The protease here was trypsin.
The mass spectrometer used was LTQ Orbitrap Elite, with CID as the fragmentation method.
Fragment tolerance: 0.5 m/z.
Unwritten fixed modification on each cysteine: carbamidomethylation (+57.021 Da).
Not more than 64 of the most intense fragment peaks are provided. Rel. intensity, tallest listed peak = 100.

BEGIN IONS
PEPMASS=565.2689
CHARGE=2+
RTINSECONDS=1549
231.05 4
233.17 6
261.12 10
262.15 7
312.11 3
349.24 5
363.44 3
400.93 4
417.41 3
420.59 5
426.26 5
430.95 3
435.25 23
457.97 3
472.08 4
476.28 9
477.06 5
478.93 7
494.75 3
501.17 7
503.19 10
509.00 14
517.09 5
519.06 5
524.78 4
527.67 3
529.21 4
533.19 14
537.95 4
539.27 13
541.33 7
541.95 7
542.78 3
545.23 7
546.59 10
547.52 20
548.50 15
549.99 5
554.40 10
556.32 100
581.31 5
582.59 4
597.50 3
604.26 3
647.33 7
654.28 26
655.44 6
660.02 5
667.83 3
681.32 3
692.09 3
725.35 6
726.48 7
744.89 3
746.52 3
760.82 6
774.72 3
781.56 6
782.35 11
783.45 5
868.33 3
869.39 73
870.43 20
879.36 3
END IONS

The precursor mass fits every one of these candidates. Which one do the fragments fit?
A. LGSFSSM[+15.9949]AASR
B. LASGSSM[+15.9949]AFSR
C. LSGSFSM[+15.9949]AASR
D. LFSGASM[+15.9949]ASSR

Choice D (LFSGASM[+15.9949]ASSR).

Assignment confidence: secure, 99%
Fragment matches: 233.17: a2; 261.12: b2; 262.15: y2; 349.24: y3; 435.25: y9++; 476.28: b5; 509.00: y10++; 545.23: b6-H2O; 556.32: precursor-H2O++; 654.28: y6; 655.44: y6 iso1; 725.35: y7; 782.35: y8; 783.45: y8 iso1; 868.33: b9; 869.39: y9; 870.43: y9 iso1